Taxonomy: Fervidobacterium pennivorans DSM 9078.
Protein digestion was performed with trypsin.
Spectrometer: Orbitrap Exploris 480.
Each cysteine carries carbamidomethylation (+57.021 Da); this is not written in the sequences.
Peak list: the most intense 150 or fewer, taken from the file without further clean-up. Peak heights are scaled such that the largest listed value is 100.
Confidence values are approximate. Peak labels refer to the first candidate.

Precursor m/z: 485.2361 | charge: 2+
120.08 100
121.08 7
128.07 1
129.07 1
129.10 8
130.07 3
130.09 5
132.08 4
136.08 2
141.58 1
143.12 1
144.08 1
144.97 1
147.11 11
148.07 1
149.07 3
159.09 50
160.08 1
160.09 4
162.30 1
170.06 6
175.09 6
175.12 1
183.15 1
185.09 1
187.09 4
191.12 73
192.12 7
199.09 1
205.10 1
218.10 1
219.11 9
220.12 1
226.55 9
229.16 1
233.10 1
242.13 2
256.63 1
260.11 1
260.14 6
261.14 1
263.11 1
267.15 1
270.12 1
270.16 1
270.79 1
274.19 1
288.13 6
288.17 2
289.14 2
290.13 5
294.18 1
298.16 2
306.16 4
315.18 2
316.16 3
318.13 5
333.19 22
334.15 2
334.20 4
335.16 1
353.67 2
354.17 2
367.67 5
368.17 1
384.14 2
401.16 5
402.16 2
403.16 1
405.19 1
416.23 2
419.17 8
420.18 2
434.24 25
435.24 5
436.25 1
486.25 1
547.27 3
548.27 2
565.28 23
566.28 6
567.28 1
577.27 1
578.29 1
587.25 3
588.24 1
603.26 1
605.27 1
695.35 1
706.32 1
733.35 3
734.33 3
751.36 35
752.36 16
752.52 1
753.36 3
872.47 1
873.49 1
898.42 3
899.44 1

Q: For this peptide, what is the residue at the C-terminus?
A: K = lysine.

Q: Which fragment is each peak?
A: y1 +K (147.11) | y2 +W (333.19) | y3 +T (434.24) | y4 +M (565.28) | y5 +W (751.36) | y6 +F (898.42) | b2 +AF (219.11) | b3 +W (405.19) | y1-H2O (129.10) | y1-NH3 (130.09) | y2-H2O (315.18) | y2-NH3 (316.16) | y3-H2O (416.23) | y4-H2O (547.27) | y5-H2O (733.35) | y5-NH3 (734.33) | y5-NH3 2+ (367.67) | a2 (191.12) | int. MT-CO (205.10) | int. MT (233.10) | int. TW-CO (260.14) | int. TW-H2O (270.12) | int. TW (288.13) | int. WM-CO (290.13) | int. FW-CO (306.16) | int. WM (318.13) | int. FW (334.15) | int. WMT-H2O (401.16) | int. WMT (419.17) | Imm-F (120.08) | Imm-W (159.09) | Imm-F isotope (121.08) | Imm-W isotope (160.09) | a2 isotope (192.12) | b2 isotope (220.12) | int. TW-CO isotope (261.14) | int. TW isotope (289.14) | y2 isotope (334.20) | int. FW isotope (335.16) | y5-NH3 2+ isotope (368.17) | int. WMT isotope (420.18) | y3 isotope (435.24) | y3 2nd isotope (436.25) | y4-H2O isotope (548.27) | y4 isotope (566.28) | y4 2nd isotope (567.28) | y5 isotope (752.36) | y5 2nd isotope (753.36)

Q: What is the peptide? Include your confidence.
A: AFWMTWK
Conf.: confident, 99%

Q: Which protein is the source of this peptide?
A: Glutamate dehydrogenase (Ferpe_1357, H9UD41), residues 96 to 102.

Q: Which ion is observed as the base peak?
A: Ion: Imm-F. m/z: 120.08. Corresponds to the immonium ion of phenylalanine.

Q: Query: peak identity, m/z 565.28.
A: m/z 565.28 is y4: the last 4 residues (MTWK), charge 1+.